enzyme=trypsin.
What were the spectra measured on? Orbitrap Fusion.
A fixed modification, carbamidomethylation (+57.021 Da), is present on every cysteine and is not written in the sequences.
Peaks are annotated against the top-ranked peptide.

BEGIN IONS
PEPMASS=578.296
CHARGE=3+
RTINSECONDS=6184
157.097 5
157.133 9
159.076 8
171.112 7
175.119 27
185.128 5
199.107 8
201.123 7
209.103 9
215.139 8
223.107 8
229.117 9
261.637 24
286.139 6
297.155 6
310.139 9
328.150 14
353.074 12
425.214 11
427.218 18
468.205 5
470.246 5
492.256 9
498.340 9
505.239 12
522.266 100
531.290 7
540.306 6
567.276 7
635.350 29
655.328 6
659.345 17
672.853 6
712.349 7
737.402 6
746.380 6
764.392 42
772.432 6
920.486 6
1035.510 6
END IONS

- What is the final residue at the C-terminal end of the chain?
  That is arginine (R).

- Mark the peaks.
  175.119 -> y_1 +R | 425.214 -> y_3 +SY | 522.266 -> y_4 +P | 261.637 -> y_4++ | 635.350 -> y_5 +L | 764.392 -> y_6 +E | 920.486 -> y_8 +GV | 1035.510 -> y_9 +D | 159.076 -> b_2 +SA | 505.239 -> y_4-NH3 | 746.380 -> y_6-H2O | 468.205 -> b_5-H2O | 567.276 -> b_6-H2O | 157.097 -> int. GV | 171.112 -> int. PT-CO | 199.107 -> int. PT | 201.123 -> int. EV-CO | 229.117 -> int. EV | 286.139 -> int. LDG | 310.139 -> int. PTE-H2O | 328.150 -> int. PTE | 427.218 -> int. PTEV | 540.306 -> int. PTEVL | 655.328 -> int. PTEVLD

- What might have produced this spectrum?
  SAPTEVLDGVELPSYR, high, 99%

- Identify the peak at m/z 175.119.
  The annotation at m/z 175.119 is y_1, which stands for the last residue (R), charge 1+.

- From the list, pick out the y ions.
  y1, y3, y4, y5, y6, y8 and y9.

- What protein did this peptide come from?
  Phospho-2-dehydro-3-deoxyheptonate aldolase (SPO1942, Q5LS28, Ruegeria pomeroyi), residues 126 to 141.

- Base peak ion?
  Peak at m/z 522.266, assigned y_4: the last 4 residues (PSYR), charge 1+.